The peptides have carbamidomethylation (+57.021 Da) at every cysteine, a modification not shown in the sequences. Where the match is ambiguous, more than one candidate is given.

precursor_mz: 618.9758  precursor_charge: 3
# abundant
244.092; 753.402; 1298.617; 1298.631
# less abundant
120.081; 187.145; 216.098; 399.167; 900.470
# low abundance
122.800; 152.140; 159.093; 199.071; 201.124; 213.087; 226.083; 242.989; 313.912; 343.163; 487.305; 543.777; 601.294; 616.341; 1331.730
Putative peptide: NEVTIPDWFHEVVNR
Posterior probability: 99%
PTMs: none
Molecular formula: C84H123N23O25
Calculated mass: 1853.9060 Da
Error: -0.3 ppm
Share of listed intensity explained: 82%
Cleavages seen: 9 of 14
Peak labels:
120.081: F immonium
159.093: W immonium
201.124: internal-VT
213.087: internal-PD
216.098: a2
226.083: b2-H2O
244.092: b2
343.163: b3
399.167: internal-PDW
487.305: y4
543.777: y8^2
601.294: y9^2
616.341: y5
753.402: y6
900.470: y7
1298.631: y10

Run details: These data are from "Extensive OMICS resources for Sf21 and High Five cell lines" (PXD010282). The study's record names Spodoptera frugiperda and Trichoplusia ni. Conditions of this sample: strain: High Five; material: cells; extract: tryptic peptides, high pH reversed-phase prefractionated; method: MaxQuant Andromeda peak list, HCD FTMS. Digestion: trypsin. The software merged each recognised isotope cluster into one peak at charge 1.